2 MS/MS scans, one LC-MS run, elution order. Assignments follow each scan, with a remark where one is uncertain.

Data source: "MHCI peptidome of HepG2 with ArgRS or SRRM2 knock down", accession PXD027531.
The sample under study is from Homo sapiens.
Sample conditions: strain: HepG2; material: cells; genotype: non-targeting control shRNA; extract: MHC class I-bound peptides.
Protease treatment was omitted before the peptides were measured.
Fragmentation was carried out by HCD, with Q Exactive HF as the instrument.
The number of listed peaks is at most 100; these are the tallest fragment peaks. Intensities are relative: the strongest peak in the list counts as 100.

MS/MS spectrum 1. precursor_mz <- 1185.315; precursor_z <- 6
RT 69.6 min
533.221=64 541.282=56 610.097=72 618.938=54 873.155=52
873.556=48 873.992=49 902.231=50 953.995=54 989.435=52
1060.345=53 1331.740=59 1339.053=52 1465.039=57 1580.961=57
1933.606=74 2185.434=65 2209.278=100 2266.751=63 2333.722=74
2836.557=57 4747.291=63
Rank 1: no reliable match

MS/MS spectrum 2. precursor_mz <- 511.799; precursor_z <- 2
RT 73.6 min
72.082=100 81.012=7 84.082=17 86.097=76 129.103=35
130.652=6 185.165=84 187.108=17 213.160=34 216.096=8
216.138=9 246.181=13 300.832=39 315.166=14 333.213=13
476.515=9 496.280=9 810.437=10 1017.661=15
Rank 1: VLSQVYSKV
Certainty: secure
Modified residues: none | Formula: C47H79N11O14 | Bonds covered: 4 of 8
Ion assignments:
* 72.082 = imm. V
* 84.082 = imm. K-NH3
* 86.097 = imm. L/I
* 185.165 = a2
* 213.160 = b2
* 216.096 = int SQ
* 246.181 = y2
* 315.166 = int SQV
* 333.213 = y3
* 496.280 = y4
* 810.437 = y7